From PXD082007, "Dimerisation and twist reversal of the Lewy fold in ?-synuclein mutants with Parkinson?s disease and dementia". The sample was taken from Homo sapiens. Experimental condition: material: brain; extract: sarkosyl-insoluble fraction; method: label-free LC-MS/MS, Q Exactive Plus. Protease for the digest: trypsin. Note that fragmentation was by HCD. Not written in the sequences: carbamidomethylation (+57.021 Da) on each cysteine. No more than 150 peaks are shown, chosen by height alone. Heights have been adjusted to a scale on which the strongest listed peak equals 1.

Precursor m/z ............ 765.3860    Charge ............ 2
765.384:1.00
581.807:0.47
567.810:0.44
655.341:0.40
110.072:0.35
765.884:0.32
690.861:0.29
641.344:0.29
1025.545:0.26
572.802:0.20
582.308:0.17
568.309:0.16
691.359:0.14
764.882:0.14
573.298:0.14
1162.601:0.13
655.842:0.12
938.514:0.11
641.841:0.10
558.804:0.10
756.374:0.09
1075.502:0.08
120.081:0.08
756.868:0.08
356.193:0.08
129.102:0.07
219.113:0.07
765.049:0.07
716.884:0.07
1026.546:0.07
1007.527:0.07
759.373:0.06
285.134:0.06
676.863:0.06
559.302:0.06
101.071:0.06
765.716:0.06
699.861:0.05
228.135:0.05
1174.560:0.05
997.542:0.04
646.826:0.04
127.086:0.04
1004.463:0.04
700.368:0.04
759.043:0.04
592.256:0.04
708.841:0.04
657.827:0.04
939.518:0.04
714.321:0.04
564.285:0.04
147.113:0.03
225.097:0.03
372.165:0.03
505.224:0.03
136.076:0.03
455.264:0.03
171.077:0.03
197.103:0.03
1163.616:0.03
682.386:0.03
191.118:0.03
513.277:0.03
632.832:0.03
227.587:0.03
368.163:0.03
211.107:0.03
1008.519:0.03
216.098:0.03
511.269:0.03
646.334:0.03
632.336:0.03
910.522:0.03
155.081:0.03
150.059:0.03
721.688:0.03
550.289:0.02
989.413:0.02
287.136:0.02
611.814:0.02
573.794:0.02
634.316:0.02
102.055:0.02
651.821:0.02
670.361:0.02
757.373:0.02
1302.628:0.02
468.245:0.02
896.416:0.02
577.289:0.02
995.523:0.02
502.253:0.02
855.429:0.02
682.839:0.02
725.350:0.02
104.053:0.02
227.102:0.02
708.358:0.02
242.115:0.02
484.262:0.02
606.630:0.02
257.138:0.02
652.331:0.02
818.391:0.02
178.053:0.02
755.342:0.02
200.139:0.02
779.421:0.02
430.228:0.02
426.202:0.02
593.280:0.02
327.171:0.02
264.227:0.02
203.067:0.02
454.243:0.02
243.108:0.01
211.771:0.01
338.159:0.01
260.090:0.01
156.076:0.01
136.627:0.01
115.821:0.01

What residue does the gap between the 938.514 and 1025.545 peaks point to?
Taking the difference yields 87.031, in agreement with serine (S), residue mass 87.032.

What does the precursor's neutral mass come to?
1528.757 Da, where the mass equals 2 times (m/z − 1.00728).

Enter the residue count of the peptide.
The peptide is 13 residues long.

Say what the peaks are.
150.059: y1, 368.163: y3, 505.224: y4, 592.256: y5, 1004.463: y8, 1075.502: y9, 1174.560: y10, 1302.628: y11, 651.821: y11^2+, 708.841: y12^2+, 228.135: b2, 356.193: b3, 455.264: b4, 682.386: b6, 938.514: b8, 1025.545: b9, 513.277: b9^2+, 1162.601: b10, 581.807: b10^2+, 655.341: b11^2+, 690.861: b12^2+, 211.107: b2-NH3, 1007.527: b9-H2O, 572.802: b10-H2O^2+, 646.334: b11-H2O^2+, 646.826: b11-NH3^2+, 200.139: a2, 910.522: a8, 756.374: prec-H2O^2+, 765.384: prec^2+, 191.118: int FA-CO, 197.103: int SH-CO, 216.098: int QS, 219.113: int FA, 225.097: int SH, 243.108: int NQ, 257.138: int HF-CO, 285.134: int HF, 372.165: int SHF, 484.262: int ARQQ, 101.071: imm. Q, 104.053: imm. M, 110.072: imm. H, 120.081: imm. F, 573.298: b10-H2O^2+ isotope, 582.308: b10^2+ isotope, 655.842: b11^2+ isotope, 691.359: b12^2+ isotope, 765.884: prec^2+ isotope, 939.518: b8 isotope, 1026.546: b9 isotope

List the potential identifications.
1. LNQVARQQSHFAM, probability 0.99

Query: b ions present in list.
b2, b3, b4, b6, b8, b9, b10, b11 and b12.